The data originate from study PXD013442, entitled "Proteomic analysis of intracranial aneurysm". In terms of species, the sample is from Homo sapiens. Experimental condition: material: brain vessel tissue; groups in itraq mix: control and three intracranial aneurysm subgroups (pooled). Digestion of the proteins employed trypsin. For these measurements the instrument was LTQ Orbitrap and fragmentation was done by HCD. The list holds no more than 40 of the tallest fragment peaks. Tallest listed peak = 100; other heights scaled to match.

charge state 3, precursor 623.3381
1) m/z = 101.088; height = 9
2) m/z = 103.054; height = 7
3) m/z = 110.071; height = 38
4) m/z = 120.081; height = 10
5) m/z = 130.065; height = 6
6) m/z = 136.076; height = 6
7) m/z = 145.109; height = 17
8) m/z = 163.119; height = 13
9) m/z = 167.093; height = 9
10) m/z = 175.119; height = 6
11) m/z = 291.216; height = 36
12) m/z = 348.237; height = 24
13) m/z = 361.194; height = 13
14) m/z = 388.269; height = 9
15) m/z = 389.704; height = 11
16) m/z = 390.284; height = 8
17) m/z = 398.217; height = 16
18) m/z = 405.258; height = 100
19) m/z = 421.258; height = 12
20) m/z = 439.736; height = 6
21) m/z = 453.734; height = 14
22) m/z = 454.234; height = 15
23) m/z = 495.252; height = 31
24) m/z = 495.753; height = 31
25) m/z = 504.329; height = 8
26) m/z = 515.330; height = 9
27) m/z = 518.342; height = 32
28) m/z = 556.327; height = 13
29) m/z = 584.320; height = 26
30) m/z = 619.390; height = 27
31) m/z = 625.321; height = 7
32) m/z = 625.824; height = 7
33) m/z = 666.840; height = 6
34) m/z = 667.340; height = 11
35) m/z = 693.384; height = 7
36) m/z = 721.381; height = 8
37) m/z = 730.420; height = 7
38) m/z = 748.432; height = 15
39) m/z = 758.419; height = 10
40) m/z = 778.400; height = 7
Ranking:
1) (itraq4)-YLYHGQTLETLGGK(itraq4) (99%)
Elemental formula: C80[13C]6H134N20[15N]2O24
Matched intensity: 79%
From protein: Transforming growth factor-beta-induced protein ig-h3 (TGFBI, Q15582)
Protein's organism: Homo sapiens
Measured neutral mass: 1866.992 Da
Residues whose order the peaks leave open: Y1-L2, T7-L8
Assignments:
1) m/z = 101.088; height = 9; assignment = ?
2) m/z = 103.054; height = 7; assignment = ?
3) m/z = 110.071; height = 38; assignment = immonium H
4) m/z = 120.081; height = 10; assignment = ?
5) m/z = 130.065; height = 6; assignment = ?
6) m/z = 136.076; height = 6; assignment = immonium Y
7) m/z = 145.109; height = 17; assignment = intact tag
8) m/z = 163.119; height = 13; assignment = ?
9) m/z = 167.093; height = 9; assignment = ?
10) m/z = 175.119; height = 6; assignment = ?
11) m/z = 291.216; height = 36; assignment = y1
12) m/z = 348.237; height = 24; assignment = y2
13) m/z = 361.194; height = 13; assignment = b4 2+
14) m/z = 388.269; height = 9; assignment = ?
15) m/z = 389.704; height = 11; assignment = b5 2+
16) m/z = 390.284; height = 8; assignment = ?
17) m/z = 398.217; height = 16; assignment = ?
18) m/z = 405.258; height = 100; assignment = y3
19) m/z = 421.258; height = 12; assignment = b2
20) m/z = 439.736; height = 6; assignment = ?
21) m/z = 453.734; height = 14; assignment = b6 2+
22) m/z = 454.234; height = 15; assignment = b6 2+ isotope
23) m/z = 495.252; height = 31; assignment = b7-H2O 2+
24) m/z = 495.753; height = 31; assignment = b7-H2O 2+ isotope
25) m/z = 504.329; height = 8; assignment = ?
26) m/z = 515.330; height = 9; assignment = ?
27) m/z = 518.342; height = 32; assignment = y4
28) m/z = 556.327; height = 13; assignment = a3
29) m/z = 584.320; height = 26; assignment = b3
30) m/z = 619.390; height = 27; assignment = y5
31) m/z = 625.321; height = 7; assignment = b9 2+
32) m/z = 625.824; height = 7; assignment = b9 2+ isotope
33) m/z = 666.840; height = 6; assignment = b10-H2O 2+
34) m/z = 667.340; height = 11; assignment = ?
35) m/z = 693.384; height = 7; assignment = a4
36) m/z = 721.381; height = 8; assignment = b4
37) m/z = 730.420; height = 7; assignment = y6-H2O
38) m/z = 748.432; height = 15; assignment = y6
39) m/z = 758.419; height = 10; assignment = ?
40) m/z = 778.400; height = 7; assignment = b5